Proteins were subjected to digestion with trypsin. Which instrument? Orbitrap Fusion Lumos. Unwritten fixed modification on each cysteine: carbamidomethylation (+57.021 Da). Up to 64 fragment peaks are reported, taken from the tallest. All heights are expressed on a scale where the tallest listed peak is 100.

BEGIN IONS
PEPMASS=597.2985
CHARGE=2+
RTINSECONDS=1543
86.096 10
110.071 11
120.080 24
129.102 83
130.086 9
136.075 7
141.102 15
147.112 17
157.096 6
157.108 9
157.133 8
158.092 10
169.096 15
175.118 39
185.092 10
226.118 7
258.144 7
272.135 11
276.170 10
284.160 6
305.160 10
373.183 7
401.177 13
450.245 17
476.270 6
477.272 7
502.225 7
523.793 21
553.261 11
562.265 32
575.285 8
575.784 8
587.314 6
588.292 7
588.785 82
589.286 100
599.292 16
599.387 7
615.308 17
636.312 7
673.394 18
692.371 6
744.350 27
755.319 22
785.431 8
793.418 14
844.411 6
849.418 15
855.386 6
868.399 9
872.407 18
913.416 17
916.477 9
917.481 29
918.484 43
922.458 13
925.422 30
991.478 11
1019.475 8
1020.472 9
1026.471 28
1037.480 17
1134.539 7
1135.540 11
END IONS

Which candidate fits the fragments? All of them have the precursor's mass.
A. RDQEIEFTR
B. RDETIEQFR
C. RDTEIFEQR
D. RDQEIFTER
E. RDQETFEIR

RDETIEQFR, labeled B.

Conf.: 99%
Annotated peaks: 86.096 = immonium L/I | 120.080 = immonium F | 157.108 = y1-H2O+ | 158.092 = y1-NH3+ | 175.118 = y1+ | 272.135 = b2+ | 305.160 = y2-NH3+ | 373.183 = a3+ | 401.177 = b3+ | 450.245 = y3+ | 502.225 = b4+ | 562.265 = y4-NH3+ | 587.314 = a5+ | 588.292 = p-H2O++ | 588.785 = p-NH3++ | 589.286 = p-NH3++ iso1 | 615.308 = b5+ | 692.371 = y5+ | 744.350 = b6+ | 793.418 = y6+ | 844.411 = a7+ | 855.386 = b7-NH3+ | 872.407 = b7+ | 922.458 = y7+ | 991.478 = a8+ | 1019.475 = b8+ | 1020.472 = b8+ iso1 | 1037.480 = y8+